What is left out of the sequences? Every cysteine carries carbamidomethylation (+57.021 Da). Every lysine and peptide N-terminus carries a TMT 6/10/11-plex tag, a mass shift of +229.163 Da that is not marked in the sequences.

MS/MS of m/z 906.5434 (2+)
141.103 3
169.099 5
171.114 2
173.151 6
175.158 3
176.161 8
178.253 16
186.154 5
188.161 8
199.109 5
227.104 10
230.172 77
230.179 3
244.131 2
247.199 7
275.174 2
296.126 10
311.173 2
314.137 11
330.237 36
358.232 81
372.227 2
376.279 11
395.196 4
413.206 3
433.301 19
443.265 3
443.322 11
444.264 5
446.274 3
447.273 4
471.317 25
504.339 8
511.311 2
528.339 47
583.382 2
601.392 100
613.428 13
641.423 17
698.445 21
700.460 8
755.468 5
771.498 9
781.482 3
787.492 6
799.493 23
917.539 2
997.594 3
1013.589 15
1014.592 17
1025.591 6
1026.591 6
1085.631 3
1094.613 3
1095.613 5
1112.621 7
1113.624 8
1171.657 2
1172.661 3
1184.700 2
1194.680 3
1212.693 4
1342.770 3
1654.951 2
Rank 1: QIGIGTPESVPAGK
Conf.: 0.99
Close rivals: n/a
Modifications: only the fixed ones; Calculated monoisotopic mass: 1811.0558 Da; Bonds covered: 12 of 13; Protein: Molybdenum ABC transporter, periplasmic molybdate-binding protein (Dhaf_4560, B8FWR3); Taxon: Desulfitobacterium hafniense
Fragment annotation: 376.279 y1 +K | 433.301 y2 +G | 504.339 y3 +A | 601.392 y4 +P | 700.460 y5 +V | 787.492 y6 +S | 1013.589 y8 +PE | 1171.657 y10 +GT | 358.232 b1 +Q | 471.317 b2 +I | 528.339 b3 +G | 641.423 b4 +I | 698.445 b5 +G | 799.493 b6 +T | 1025.591 b8 +PE | 1112.621 b9 +S | 583.382 y4-H2O | 511.311 b3-NH3 | 781.482 b6-H2O | 1094.613 b9-H2O | 330.237 a1 | 443.322 a2 | 613.428 a4 | 771.498 a6 | 997.594 a8 | 141.103 int. PA-CO | 169.099 int. PA | 171.114 int. IG | 199.109 int. TP | 227.104 int. PE | 296.126 int. PES-H2O | 314.137 int. PES | 413.206 int. PESV | 230.172 intact tag | 1014.592 y8 iso1 | 1026.591 b8 iso1 | 1113.624 b9 iso1 | 1172.661 y10 iso1

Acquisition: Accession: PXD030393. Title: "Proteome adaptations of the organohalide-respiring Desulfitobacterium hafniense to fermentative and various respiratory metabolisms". The biological material was derived from Desulfitobacterium hafniense DCB-2. Protease: trypsin. Run on Orbitrap Fusion Lumos, fragmented with HCD.